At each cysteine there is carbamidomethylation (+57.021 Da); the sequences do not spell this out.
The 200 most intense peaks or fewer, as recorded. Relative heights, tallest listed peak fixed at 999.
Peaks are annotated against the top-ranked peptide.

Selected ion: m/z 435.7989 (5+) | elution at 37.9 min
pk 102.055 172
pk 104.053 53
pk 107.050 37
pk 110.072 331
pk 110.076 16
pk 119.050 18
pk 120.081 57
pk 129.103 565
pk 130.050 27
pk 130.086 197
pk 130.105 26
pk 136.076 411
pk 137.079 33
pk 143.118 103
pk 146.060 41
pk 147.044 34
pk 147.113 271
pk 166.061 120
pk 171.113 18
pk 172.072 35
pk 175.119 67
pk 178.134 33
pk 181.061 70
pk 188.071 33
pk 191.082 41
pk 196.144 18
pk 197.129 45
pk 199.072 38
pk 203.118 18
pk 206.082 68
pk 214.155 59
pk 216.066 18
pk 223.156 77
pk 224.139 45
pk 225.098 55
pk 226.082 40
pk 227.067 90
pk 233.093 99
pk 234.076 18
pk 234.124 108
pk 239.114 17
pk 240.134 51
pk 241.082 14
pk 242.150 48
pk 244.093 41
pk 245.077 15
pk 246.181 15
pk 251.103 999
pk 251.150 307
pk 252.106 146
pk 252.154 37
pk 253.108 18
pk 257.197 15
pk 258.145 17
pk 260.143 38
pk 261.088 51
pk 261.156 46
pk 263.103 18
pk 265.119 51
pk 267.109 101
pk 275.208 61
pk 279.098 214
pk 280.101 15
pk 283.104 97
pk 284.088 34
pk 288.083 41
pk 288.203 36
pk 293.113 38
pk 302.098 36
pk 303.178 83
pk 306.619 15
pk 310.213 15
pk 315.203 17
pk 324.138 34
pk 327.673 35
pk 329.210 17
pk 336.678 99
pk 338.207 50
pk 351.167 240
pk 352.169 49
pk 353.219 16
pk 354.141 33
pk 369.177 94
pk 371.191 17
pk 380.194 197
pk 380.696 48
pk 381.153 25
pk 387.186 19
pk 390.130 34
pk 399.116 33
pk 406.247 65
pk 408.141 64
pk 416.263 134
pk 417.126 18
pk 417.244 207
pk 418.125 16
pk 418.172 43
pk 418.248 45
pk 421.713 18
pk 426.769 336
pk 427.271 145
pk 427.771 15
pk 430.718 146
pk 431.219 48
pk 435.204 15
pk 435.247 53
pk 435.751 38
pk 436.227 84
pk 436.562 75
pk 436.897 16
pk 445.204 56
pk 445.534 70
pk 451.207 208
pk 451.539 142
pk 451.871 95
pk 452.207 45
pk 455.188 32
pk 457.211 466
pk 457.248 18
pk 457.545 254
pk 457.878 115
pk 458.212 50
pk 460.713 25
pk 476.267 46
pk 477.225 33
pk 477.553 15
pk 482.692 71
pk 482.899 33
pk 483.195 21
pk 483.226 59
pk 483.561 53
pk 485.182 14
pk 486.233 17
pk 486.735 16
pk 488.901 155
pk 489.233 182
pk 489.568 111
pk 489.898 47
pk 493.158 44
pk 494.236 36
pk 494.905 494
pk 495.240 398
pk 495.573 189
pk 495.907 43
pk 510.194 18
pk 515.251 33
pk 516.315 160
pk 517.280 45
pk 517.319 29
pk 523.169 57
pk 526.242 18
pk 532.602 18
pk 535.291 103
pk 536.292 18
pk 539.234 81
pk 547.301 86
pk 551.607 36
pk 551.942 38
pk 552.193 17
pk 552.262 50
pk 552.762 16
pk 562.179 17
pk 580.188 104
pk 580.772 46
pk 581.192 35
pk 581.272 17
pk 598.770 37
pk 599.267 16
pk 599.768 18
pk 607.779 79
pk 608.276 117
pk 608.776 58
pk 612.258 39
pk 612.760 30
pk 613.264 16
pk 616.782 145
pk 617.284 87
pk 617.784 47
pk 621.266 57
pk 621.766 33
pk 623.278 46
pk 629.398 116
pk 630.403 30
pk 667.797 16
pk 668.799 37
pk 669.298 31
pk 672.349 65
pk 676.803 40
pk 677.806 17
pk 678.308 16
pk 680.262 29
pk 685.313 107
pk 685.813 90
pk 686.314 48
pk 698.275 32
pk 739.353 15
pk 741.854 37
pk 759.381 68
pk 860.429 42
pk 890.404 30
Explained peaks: 147.113: y1+, 275.208: y2+, 406.247: y3+, 535.291: y4+, 672.349: y5+, 336.678: y5++, 759.381: y6+, 380.194: y6++, 860.429: y7+, 430.718: y7++, 552.262: y9++, 616.782: y10++, 685.313: y11++, 457.211: y11+++, 741.854: y12++, 494.905: y12+++, 532.602: y13+++, 551.607: y14+++, 279.098: b2+, 408.141: b3+, 523.169: b4+, 580.188: b5+, 129.103: y1-H2O+, 130.086: y1-NH3+, 257.197: y2-H2O+, 517.280: y4-H2O+, 327.673: y5-H2O++, 371.191: y6-H2O++, 421.713: y7-H2O++, 486.233: y8-H2O++, 607.779: y10-H2O++, 676.803: y11-NH3++, 261.088: b2-H2O+, 390.130: b3-H2O+, 562.179: b5-H2O+, 251.103: a2+, 552.193: a5+, 143.118: int(GI-CO), 171.113: int(GI), 223.156: int(LH-CO), 225.098: int(SH), 226.082: int(EN-H2O), 227.067: int(ED-H2O), 239.114: int(HE-CO), 244.093: int(EN), 245.077: int(ED), 251.150: int(LH), 260.143: int(MK), 265.119: int(YE-CO), 267.109: int(HE), 284.088: int(EDG-H2O), 293.113: int(YE), 302.098: int(EDG), 354.141: int(SHE), 381.153: int(HEN), 455.188: int(ETSH), 485.182: int(SHEM), 494.236: int(LHEN), 510.194: int(HENE), 526.242: int(HEMK), 102.055: imm. E, 104.053: imm. M, 110.072: imm. H, 136.076: imm. Y, 130.105: y1-H2O+ isotope, 137.079: imm. Y isotope, 252.106: a2+ isotope, 252.154: int(LH) isotope, 253.108: a2+ 2nd isotope, 280.101: b2+ isotope, 380.696: y6++ isotope, 431.219: y7++ isotope, 457.545: y11+++ isotope, 457.878: y11+++ 2nd isotope, 458.212: y11+++ 3rd isotope, 486.735: y8-H2O++ isotope, 495.240: y12+++ isotope, 495.573: y12+++ 2nd isotope, 495.907: y12+++ 3rd isotope, 536.292: y4+ isotope, 551.942: y14+++ isotope, 552.762: y9++ isotope, 581.192: b5+ isotope, 608.276: y10-H2O++ isotope, 608.776: y10-H2O++ 2nd isotope, 617.284: y10++ isotope, 617.784: y10++ 2nd isotope, 685.813: y11++ isotope, 686.314: y11++ 2nd isotope
Top hit: DYEDGILHENETSHEMKK [confident, 99%]
Theoretical neutral mass: 2173.9586 Da
Error: -0.2 ppm
Bonds covered: 15 of 17
Protein match: Protein mono-ADP-ribosyltransferase PARP4 (PARP4, Q9UKK3)
Species: Homo sapiens
Precursor neutral mass: 2173.958 Da
Order taken from the database: D1-Y2, N10-E11

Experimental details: The sample derives from Homo sapiens. Proteins were digested with trypsin. The technique used to fragment the peptides was HCD.